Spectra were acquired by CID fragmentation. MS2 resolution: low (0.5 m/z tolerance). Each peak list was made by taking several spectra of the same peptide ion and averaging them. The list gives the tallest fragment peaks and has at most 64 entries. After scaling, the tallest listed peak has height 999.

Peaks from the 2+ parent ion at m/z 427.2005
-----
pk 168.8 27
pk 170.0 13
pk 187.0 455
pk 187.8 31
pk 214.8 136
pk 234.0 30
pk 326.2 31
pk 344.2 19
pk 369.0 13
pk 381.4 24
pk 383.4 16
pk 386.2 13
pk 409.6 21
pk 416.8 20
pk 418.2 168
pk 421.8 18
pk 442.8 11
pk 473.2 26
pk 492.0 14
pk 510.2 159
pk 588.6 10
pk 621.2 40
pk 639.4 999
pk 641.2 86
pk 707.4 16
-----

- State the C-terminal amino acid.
  Lysine (K).

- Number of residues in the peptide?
  Length: 7 residues.

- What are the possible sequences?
  1. DVEEFSK (almost certain)

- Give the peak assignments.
  234.0 (y(2)), 381.4 (y(3)), 510.2 (y(4)), 639.4 (y(5)), 214.8 (b(2)), 473.2 (b(4)), 621.2 (y(5)-18), 326.2 (b(3)-18), 187.0 (a(2)), 418.2 (p-18(2+))